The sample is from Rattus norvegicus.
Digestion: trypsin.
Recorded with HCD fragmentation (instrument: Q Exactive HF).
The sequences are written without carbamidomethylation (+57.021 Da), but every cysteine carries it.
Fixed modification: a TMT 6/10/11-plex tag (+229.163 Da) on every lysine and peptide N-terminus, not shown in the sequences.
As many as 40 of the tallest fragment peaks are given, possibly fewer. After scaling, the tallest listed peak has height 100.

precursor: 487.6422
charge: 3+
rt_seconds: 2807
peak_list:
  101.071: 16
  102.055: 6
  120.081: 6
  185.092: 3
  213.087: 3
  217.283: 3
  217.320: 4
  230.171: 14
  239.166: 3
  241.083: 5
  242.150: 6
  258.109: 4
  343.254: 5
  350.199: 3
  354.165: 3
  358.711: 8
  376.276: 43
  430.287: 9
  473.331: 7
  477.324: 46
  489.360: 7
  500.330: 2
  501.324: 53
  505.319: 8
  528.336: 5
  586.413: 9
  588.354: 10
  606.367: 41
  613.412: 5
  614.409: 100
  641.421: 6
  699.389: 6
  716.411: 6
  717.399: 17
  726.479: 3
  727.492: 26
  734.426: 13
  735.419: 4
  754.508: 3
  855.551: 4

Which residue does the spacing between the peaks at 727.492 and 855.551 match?
That is a gap of 128.059, so it matches glutamine (Q) (residue mass 128.059).

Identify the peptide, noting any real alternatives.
{"LSALLQETK": "confident, 99%"}

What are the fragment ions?
y(1) 376.276
y(2) 477.324
y(2)^2+ 239.166
y(3) 606.367
y(4) 734.426
b(1) 343.254
b(2) 430.287
b(3) 501.324
b(4) 614.409
b(5) 727.492
b(6) 855.551
y(3)-H2O 588.354
y(4)-H2O 716.411
y(4)-NH3 717.399
y(4)-H2O^2+ 358.711
a(3) 473.331
a(4) 586.413
int. LQ 242.150
int. QE 258.109
imm. Q 101.071
imm. E 102.055
whole tag 230.171

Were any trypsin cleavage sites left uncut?
No.

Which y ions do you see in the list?
y1, y2, y3 and y4.

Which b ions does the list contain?
b1, b2, b3, b4, b5 and b6.